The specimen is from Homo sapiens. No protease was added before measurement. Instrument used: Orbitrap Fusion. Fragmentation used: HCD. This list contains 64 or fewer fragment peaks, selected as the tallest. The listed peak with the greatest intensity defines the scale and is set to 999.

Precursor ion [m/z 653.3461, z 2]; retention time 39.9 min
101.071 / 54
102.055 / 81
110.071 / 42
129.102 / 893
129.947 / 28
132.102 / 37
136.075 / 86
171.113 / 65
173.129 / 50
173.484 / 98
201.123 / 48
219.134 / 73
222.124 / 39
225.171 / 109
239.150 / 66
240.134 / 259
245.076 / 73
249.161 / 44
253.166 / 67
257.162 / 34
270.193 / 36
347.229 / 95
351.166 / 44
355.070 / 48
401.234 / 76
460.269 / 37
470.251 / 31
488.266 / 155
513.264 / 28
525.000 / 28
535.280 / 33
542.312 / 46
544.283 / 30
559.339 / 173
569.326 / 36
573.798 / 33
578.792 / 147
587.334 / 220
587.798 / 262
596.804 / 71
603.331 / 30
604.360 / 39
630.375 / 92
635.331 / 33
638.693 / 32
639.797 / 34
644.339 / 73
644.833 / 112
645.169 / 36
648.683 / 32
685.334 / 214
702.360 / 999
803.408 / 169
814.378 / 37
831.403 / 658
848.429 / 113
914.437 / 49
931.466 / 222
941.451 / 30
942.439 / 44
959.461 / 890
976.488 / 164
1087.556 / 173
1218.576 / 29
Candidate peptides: {"RIMSVDEQKSL": "near certain"}
Mods: none
Theoretical neutral mass: 1304.6758 Da
Share of listed intensity explained: 66%
Bonds covered: 9 of 10
Source protein: Paraneoplastic antigen Ma2 (PNMA2, Q9UL42)
Residues: 11-21
Protein's organism: Homo sapiens
Residues the ladder does not order: R1-I2
Fragment annotation: 702.360 b6+; 959.461 b8+; 831.403 b7+; 587.798 b10++; 931.466 a8+; 587.334 b5+; 685.334 b6-NH3+; 1087.556 b9+; 559.339 a5+; 803.408 a7+; 488.266 b4+; 578.792 b10-H2O++; 644.833 p-NH3++; 347.229 y3+; 102.055 imm. E; 401.234 b3+; 245.076 int. DE; 219.134 y2+; 644.339 p-H2O++; 253.166 b2-NH3+; 101.071 imm. Q; 201.123 y2-H2O+; 942.439 b8-NH3+; 814.378 b7-NH3+; 132.102 y1+; 460.269 a4+; 569.326 b5-H2O+; 270.193 b2+; 257.162 int. QK; 535.280 b9-H2O++; 470.251 b4-H2O+; 941.451 b8-H2O+; 544.283 b9++